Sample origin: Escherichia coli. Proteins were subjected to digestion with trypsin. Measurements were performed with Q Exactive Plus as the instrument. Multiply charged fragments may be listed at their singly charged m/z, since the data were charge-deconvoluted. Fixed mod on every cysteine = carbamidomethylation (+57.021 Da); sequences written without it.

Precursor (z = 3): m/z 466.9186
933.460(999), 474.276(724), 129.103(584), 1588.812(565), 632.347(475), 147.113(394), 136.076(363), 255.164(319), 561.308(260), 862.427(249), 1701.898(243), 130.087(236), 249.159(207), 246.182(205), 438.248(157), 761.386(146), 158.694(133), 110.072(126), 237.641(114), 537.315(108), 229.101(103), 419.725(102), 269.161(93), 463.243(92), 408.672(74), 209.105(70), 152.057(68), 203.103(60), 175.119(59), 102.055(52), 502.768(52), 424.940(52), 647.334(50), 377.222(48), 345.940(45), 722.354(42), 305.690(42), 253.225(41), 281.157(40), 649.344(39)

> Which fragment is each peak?
474.276	y4
129.103	y1-H2O
632.347	y6
147.113	y1
561.308	y5
862.427	y8
130.087	y1-NH3
246.182	y2
438.248	b4
761.386	y7
110.072	imm H
237.641	y4++
537.315	b5
229.101	int. PM
419.725	b8++
269.161	b5++
463.243	b9++
209.105	int. HA
102.055	imm E
502.768	b10-H2O++
377.222	y3
281.157	y5++

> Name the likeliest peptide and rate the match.
TKHAVTEASPMVK
Assignment confidence: 99%

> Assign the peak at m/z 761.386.
It is y7 at m/z 761.386: the last 7 residues (EASPMVK), charge 1+.

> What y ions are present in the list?
y1, y2, y3, y4, y5, y6, y7 and y8.

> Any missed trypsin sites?
1 found, after K2.

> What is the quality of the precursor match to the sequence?
Since the calculated m/z is 466.9185, the error works out to +0.2 ppm.